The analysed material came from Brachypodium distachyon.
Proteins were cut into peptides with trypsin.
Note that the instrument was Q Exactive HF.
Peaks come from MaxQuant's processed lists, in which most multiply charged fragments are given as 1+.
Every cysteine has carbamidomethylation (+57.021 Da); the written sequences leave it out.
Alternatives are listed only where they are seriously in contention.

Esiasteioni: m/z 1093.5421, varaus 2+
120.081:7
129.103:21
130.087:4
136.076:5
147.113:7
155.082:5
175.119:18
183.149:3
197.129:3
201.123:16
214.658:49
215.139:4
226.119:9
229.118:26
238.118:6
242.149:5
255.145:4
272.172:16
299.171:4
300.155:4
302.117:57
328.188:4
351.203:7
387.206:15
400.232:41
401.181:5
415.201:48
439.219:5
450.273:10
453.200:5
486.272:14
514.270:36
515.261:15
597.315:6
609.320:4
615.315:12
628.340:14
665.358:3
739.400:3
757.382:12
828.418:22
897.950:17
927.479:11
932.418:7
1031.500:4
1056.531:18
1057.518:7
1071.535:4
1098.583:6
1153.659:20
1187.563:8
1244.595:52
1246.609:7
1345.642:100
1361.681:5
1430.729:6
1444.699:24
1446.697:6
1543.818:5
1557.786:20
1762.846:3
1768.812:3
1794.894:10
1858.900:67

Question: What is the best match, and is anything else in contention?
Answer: EVVPGM(+15.99)IVTGMEVAEIDGAPR, very strong, 98%

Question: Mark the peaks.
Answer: y1 +R (175.119) | y2 +P (272.172) | y4 +GA (400.232) | y5 +D (515.261) | y6 +I (628.340) | y7 +E (757.382) | y8 +A (828.418) | y9 +V (927.479) | y10 +E (1056.531) | y11 +M (1187.563) | y12 +G (1244.595) | y13 +T (1345.642) | y14 +V (1444.699) | y15 +I (1557.786) | y18 +PGM(+15.99) (1858.900) | b2 +EV (229.118) | b3 +V (328.188) | y2-NH3 (255.145) | y18-CH4SO (1794.894) | a2 (201.123) | internal-PG (155.082) | internal-VP (197.129) | internal-GAP (226.119) | internal-EVA (300.155) | internal-PGM(+15.99) (302.117) | internal-PGM(+15.99)I (415.201) | internal-PGM(+15.99)IV (514.270) | internal-PGM(+15.99)IVT (615.315)

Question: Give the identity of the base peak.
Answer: The ion y13 accounts for m/z 1345.642: the last 13 residues (TGMEVAEIDGAPR), charge 1+.